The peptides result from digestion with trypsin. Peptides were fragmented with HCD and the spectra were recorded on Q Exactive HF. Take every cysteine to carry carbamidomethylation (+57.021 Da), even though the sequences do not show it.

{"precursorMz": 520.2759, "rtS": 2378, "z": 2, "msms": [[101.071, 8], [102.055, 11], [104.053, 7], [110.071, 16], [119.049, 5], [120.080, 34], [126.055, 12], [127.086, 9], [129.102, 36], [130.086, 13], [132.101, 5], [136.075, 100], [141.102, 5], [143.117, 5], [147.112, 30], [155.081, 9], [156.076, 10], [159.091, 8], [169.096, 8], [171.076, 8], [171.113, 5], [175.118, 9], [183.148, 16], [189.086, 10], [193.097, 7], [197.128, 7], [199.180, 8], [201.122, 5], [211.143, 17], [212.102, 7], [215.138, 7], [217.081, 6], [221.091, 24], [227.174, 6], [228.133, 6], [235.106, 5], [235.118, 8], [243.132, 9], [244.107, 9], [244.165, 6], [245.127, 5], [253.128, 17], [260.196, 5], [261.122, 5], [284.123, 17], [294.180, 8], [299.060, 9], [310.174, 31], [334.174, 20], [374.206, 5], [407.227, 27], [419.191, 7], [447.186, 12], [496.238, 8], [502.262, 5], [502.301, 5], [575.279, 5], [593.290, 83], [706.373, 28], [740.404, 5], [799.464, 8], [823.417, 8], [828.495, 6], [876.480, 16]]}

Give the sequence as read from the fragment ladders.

In neutral form, the 2+ precursor at m/z 520.2759 has a mass of 1038.537 Da.

For the y series, read from the C-terminus and start from water plus a proton (19.018):
y1 147.112: +128.094 = K
y2 310.174: +163.062 = Y
y? 496.238: +186.064 = possibly W, or A + D, or E + G (order not shown)
y? 593.290: +97.052 = P
y? 706.373: +113.083 = L/I
y? 876.480: +170.107 = possibly A + V, or G + L/I (order not shown)
Remaining mass between the last y ion and MH+: 163.06 = Y

b ladder (N-terminus first), start = proton (1.007):
b2 221.091: +220.084 = possibly G + Y (order not shown)
b3 334.174: +113.083 = L/I

b 221.091 plus y 876.480 differs from the neutral mass plus two protons by 57.02 = G

These singly charged ions give only part of the sequence: YGLLP{186.064}YK. Read L as L or I.

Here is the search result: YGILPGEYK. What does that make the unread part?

186.064: GE, 186.064 by calculation
Peptide mass: 1038.539 Da (calculated).

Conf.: 99%
Identified fragments: 136.075 Y immonium; 593.290 y(5); 129.102 y(1)-H2O; 310.174 y(2); 147.112 y(1); 706.373 y(6); 221.091 b(2); 334.174 b(3); 284.123 int PGE; 211.143 int LP; 876.480 y(8); 183.148 int LP-CO; 130.086 y(1)-NH3; 447.186 int PGEY; 102.055 E immonium; 155.081 int PG; 127.086 int PG-CO; 496.238 y(4); 199.180 int IL-CO; 193.097 a(2); 227.174 int IL; 143.117 int GI-CO; 171.113 int GI; 575.279 y(5)-H2O